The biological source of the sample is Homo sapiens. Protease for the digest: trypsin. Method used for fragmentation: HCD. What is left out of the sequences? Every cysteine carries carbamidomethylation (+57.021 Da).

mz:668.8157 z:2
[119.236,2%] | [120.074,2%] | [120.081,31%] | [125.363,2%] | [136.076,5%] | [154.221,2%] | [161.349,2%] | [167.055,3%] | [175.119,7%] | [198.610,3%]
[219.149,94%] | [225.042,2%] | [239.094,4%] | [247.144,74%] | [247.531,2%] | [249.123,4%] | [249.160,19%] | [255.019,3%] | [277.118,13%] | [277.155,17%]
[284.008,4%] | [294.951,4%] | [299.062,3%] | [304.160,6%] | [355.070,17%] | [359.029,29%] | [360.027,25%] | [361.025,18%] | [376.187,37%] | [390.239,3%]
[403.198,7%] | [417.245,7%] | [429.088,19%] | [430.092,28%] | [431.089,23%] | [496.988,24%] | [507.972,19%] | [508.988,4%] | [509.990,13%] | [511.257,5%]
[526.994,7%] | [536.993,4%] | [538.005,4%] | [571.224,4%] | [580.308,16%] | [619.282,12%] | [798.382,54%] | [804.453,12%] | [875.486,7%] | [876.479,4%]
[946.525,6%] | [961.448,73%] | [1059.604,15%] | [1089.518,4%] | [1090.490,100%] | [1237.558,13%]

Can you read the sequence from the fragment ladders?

The precursor, m/z 668.8157 with charge state 2+, has neutral mass 1335.617 Da.

The y series goes from the C-terminus, and its starting value is water plus a proton (19.018):
y1 175.119: +156.101 = R
y2 304.160: +129.041 = possibly E
y3 417.245: +113.085 = L/I
y4 580.308: +163.063 = Y
y6 798.382: +218.074 = possibly A + M(+15.99), or M + S (order not shown)
y7 961.448: +163.066 = Y
y8 1090.490: +129.042 = E
y9 1237.558: +147.068 = F
Taking the last y ion from MH+ leaves 99.07 = V

b series read N-terminus first; origin at a proton (1.007):
b2 247.144: +246.137 = possibly F + V (order not shown)
b3 376.187: +129.043 = E

Sequence with mass gaps: VFEY{218.074}YL{129.041}R. Any L could be I.

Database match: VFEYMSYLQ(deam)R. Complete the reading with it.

218.074: MS, 218.073 by calculation
129.041: Q(deam), 129.043 by calculation
Its calculated mass is 1335.617 Da, and the precursor gives 1335.617.

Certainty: 99%
Ion assignments: 1090.490: y8, 219.149: a2, 247.144: b2, 961.448: y7, 798.382: y6, 376.187: b3, 120.081: immonium F, 249.160: internal-YL-CO, 277.155: internal-YL, 580.308: y4, 277.118: internal-FE, 1237.558: y9, 619.282: y9^2, 417.245: y3, 175.119: y1, 304.160: y2, 136.076: immonium Y, 571.224: internal-FEYM, 249.123: internal-FE-CO